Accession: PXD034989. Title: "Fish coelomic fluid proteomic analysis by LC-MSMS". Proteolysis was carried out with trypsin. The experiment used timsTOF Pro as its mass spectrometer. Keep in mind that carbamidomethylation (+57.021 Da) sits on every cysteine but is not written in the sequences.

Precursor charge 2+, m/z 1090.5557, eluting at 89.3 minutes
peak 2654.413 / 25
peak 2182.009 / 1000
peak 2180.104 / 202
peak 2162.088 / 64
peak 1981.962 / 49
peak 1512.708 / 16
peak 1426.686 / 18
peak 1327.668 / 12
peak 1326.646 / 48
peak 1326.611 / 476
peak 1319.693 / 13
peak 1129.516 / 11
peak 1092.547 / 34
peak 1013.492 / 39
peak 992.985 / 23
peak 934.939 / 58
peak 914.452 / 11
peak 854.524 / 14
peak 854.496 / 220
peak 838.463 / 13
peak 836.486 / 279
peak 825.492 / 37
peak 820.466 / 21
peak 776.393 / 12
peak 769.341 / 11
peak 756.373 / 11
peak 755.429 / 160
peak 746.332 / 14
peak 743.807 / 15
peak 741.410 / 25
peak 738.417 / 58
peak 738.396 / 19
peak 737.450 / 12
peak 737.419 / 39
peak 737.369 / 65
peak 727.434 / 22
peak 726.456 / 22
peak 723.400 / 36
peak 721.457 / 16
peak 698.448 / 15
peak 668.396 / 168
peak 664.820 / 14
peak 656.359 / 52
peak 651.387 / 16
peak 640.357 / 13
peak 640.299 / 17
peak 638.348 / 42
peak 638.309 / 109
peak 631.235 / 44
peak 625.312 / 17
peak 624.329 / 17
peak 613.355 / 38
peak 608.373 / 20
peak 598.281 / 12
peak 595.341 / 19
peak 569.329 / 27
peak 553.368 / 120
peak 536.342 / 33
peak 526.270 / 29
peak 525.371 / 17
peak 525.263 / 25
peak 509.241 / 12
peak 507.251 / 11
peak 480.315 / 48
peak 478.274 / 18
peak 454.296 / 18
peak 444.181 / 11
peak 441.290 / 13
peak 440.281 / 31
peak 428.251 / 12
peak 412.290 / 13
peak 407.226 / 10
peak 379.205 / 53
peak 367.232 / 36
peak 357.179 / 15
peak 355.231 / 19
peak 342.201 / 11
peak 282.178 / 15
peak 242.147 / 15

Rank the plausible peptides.
VVLQLDSVPTDEFVCVGFR 0.99

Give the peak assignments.
| m/z | ion |
|---|---|
| 1326.61 | y11 |
| 836.49 | b8-18 |
| 854.50 | b8 |
| 2180.10 | p |
| 668.40 | b6 |
| 755.43 | b7 |
| 553.37 | b5 |
| 638.31 | y5 |
| 737.37 | y6 |
| 934.94 | y16^2 |
| 379.21 | y3 |
| 1981.96 | y17 |
| 737.42 | b7-18 |
| 1013.49 | y8 |
| 536.34 | b5-17 |
| 440.28 | b4 |
| 727.43 | a7 |
| 738.40 | b7-17 |
| 355.23 | int LQL |
| 478.27 | y4 |
| 1426.69 | b13-17 |
| 525.37 | a5 |
| 1512.71 | y13 |
| 242.15 | int LQ |
| 412.29 | a4 |

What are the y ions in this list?
y3, y4, y5, y6, y8, y11, y13, y16 and y17.

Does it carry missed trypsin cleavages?
No, none.

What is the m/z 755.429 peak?
m/z 755.429 is due to b7, that is, the first 7 residues (VVLQLDS), charge 1+.